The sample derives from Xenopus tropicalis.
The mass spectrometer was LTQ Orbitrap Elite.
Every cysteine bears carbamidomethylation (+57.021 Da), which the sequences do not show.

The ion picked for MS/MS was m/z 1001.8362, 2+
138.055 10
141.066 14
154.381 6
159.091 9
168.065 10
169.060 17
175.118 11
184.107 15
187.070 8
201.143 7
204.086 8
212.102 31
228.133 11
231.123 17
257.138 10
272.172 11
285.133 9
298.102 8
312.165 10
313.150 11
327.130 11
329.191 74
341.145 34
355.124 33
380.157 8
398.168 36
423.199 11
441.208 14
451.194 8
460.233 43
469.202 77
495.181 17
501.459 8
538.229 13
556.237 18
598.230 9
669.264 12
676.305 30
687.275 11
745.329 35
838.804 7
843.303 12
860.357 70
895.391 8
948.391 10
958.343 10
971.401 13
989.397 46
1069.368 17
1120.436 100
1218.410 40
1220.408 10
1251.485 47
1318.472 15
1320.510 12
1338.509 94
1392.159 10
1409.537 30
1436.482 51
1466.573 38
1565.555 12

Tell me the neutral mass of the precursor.
The neutral mass is 2001.658 Da, from (m/z − 1.00728) × 2.

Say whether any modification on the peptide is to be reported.
Yes. Modification entry: phosphorylation on S2 and phosphorylation on S12.

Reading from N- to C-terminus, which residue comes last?
The residue is arginine (R).

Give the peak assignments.
141.07	b2-H3PO4
169.06	EG-H2O internal
175.12	y1
187.07	EG internal
212.10	b3-H3PO4
272.17	y2
312.17	y3-NH3
329.19	y3
341.15	b4-H3PO4
398.17	b5-H3PO4
460.23	y4
469.20	b6-H3PO4
556.24	b7-H3PO4
676.31	y6
687.28	b8-H3PO4
745.33	y7-H3PO4
843.30	y7
860.36	y8-H3PO4
989.40	y9-H3PO4
1069.37	y9-H2O
1120.44	y10-H3PO4
1218.41	y10
1251.49	y11-H3PO4
1338.51	y12-H3PO4
1409.54	y13-H3PO4
1436.48	y12
1466.57	y14-H3PO4

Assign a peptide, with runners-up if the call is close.
AS[Phospho]AEGASMMEDS[Phospho]SEMGPR
Estimated confidence: fairly high, 95%

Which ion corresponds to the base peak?
The ion at m/z 1120.436 is y10-H3PO4, corresponding to the last 10 residues (MEDSSEMGPR), charge 1+ after loss of phosphoric acid.

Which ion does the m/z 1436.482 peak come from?
What appears at m/z 1436.482 is y12, namely the last 12 residues (SMMEDSSEMGPR), charge 1+.